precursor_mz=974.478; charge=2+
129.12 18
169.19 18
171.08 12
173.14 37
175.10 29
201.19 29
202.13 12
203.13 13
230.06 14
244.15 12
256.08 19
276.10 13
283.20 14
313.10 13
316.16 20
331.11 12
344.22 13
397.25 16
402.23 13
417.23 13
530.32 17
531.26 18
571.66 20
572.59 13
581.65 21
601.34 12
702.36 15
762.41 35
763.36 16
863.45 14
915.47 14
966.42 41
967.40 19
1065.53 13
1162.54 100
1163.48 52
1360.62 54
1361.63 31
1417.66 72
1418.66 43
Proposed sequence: TVDSQGPTPVCTPTFLER, 99%
PTMs: none
Identified fragments:
* 173.14 = a2
* 175.10 = y1
* 201.19 = b2
* 316.16 = b3
* 417.23 = y3
* 531.26 = b5
* 581.65 = y10^2+
* 762.41 = y6
* 763.36 = y6 iso1
* 863.45 = y7
* 966.42 = y8
* 967.40 = y8 iso1
* 1065.53 = y9
* 1162.54 = y10
* 1163.48 = y10 iso1
* 1360.62 = y12
* 1361.63 = y12 iso1
* 1417.66 = y13
* 1418.66 = y13 iso1

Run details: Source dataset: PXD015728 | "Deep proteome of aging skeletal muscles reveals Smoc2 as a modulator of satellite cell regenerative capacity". Species: Homo sapiens. Digestion protease: trypsin. Instrument: Orbitrap Fusion Lumos. The fragment scans are low resolution (about ±0.5 m/z).